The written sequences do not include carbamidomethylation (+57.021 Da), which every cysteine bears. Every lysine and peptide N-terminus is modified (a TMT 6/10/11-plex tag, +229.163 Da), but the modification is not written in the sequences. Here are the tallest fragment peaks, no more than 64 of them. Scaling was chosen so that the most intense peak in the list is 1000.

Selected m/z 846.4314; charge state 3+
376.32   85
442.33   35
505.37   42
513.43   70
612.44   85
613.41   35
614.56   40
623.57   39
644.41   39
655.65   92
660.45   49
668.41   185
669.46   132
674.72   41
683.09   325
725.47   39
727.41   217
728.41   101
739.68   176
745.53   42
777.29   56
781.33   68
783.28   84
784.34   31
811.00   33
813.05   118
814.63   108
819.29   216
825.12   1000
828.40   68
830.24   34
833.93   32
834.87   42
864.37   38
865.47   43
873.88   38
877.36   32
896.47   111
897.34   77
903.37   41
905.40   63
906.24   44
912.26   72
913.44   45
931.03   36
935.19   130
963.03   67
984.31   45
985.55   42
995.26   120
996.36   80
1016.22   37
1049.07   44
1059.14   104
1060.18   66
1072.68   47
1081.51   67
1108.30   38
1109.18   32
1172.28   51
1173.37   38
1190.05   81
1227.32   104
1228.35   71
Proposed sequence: RPWHEYEHNFQ(+0.98)IMYK
Match confidence: leaning, 70%
Observed mass: 2536.272 Da
Peaks accounted for: 783.28: y_4+; 912.26: y_5+ +Q(+0.98); 1059.14: y_6+ +F; 655.65: y_8++ +HN; 1227.32: b_7+; 683.09: b_8++ +H; 739.68: b_9++ +N; 813.05: b_10++ +F; 935.19: b_5+ or y_12++; 784.34: y_4+ M+1; 913.44: y_5+ M+1; 1060.18: y_6+ M+1; 1228.35: b_7+ M+1

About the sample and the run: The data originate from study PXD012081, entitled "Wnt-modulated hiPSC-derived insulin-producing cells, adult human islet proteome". Sample organism: Homo sapiens. The sample: run type: fraction series; material: hiPSC-derived pancreatic endocrine cells and adult pancreatic islets (mixed in TMT pool); extract: basic pH reversed-phase peptide fraction. The digestion used trypsin. The spectra come from Orbitrap Fusion, and fragmentation was by CID. MS2 resolution: low (0.5 m/z tolerance).